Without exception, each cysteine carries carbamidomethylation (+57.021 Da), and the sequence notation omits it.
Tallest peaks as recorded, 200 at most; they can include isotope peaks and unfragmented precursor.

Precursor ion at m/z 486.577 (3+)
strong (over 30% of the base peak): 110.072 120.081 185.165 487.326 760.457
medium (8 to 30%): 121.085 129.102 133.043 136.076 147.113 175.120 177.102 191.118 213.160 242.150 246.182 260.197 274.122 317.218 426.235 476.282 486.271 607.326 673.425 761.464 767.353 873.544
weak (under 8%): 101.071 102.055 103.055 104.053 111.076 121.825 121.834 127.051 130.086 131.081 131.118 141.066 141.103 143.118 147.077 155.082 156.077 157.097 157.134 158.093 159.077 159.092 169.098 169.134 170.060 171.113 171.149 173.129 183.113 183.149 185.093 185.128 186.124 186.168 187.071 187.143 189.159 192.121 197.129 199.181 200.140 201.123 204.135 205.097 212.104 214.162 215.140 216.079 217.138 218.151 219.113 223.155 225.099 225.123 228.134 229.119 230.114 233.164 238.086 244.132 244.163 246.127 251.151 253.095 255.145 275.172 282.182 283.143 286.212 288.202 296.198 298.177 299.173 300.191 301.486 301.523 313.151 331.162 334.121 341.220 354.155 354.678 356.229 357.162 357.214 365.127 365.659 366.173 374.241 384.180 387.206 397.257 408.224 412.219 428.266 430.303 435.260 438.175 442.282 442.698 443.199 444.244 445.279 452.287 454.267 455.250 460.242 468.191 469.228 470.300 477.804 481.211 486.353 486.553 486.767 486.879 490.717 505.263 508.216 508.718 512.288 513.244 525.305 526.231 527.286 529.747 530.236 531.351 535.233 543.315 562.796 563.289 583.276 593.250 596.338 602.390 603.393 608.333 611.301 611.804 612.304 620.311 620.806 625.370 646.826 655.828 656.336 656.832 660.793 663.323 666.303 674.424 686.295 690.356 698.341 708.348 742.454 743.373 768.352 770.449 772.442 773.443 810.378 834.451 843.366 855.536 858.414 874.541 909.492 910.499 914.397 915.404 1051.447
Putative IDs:
1. FADSQHFIDHLK	99%
PTMs: none; Formula: C67H96N18O19; Explained intensity: 24%; Bonds covered: 10 of 11; Protein match: Zinc finger protein 654 (ZNF654, A0A8V0XXG7); Protein's organism: Gallus gallus; Observed mass: 1456.709 Da; Order not shown by the fragments: S4-Q5
Peak assignments: Imm-Q = 101.071; Imm-H = 110.072; Imm-H 13C = 111.076; Imm-F = 120.081; Imm-F 13C = 121.085; y1-H2O = 129.102; y1-NH3 = 130.086; y1 = 147.113; a2 = 191.118; a2 13C = 192.121; b2 = 219.113; y2 = 260.197; y3 = 397.257; y7²⁺ = 455.250; y4 = 512.288; internal-HFID = 513.244; y9²⁺ = 562.796; y10-H2O²⁺ = 611.301; y10-H2O²⁺ 13C = 611.804; y10-H2O²⁺ 13C2 = 612.304; y10²⁺ = 620.311; y5 = 625.370; y11-H2O²⁺ = 646.826; y11²⁺ = 655.828; y11²⁺ 13C = 656.336; y11²⁺ 13C2 = 656.832; b6 = 686.295; y6 = 772.442; y6 13C = 773.443; y7 = 909.492; y7 13C = 910.499

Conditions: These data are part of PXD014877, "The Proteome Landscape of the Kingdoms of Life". Proteolysis: trypsin. MS/MS on Q Exactive, fragmentation by HCD.